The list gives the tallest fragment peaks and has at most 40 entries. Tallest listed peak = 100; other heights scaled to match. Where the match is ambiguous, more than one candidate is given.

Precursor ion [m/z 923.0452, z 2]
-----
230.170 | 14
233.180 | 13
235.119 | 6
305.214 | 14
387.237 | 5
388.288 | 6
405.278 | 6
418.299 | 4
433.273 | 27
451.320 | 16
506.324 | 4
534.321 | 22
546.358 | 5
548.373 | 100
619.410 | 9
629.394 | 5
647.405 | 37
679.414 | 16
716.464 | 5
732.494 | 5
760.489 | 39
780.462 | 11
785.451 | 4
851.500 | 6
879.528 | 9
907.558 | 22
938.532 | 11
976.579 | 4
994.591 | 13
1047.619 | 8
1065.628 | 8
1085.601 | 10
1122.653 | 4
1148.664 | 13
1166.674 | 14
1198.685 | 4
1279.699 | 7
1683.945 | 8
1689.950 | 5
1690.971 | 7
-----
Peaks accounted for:
451.32,y(1)+ +K[TMTpro]
548.37,y(2)+ +P
679.41,y(3)+ +M
780.46,y(4)+ +T
851.50,y(5)+ +A
938.53,y(6)+ +S
1085.60,y(7)+ +F
1198.69,y(8)+ +L
433.27,b(1)+ +[TMTpro]-Q
534.32,b(2)+ +T
647.41,b(3)+ +L
760.49,b(4)+ +L
907.56,b(5)+ +F
994.59,b(6)+ +S
1065.63,b(7)+ +A
1166.67,b(8)+ +T
629.39,b(3)-H2O+
976.58,b(6)-H2O+
1047.62,b(7)-H2O+
1148.66,b(8)-H2O+
1279.70,b(9)-H2O+
405.28,a(1)+
506.32,a(2)+
619.41,a(3)+
732.49,a(4)+
305.21,tag ion
Likeliest peptide: [TMTpro]-QTLLFSATMPK[TMTpro]
Confidence: 0.99
Lower-ranked matches: nothing close
Theoretical neutral mass: 1844.0727 Da | Mass error: +1.7 ppm | Explained intensity: 82% | Bonds covered: 10 of 10 | Neutral mass: 1844.076 Da

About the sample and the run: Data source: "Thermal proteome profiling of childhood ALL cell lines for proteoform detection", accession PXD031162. Taxonomy: Homo sapiens. Conditions of this sample: material: cells; health: childhood B cell precursor acute lymphoblastic leukemia; extract: soluble protein after heat treatment; fraction: 56. The digestion used trypsin. Recorded with HCD fragmentation (instrument: Q Exactive HF).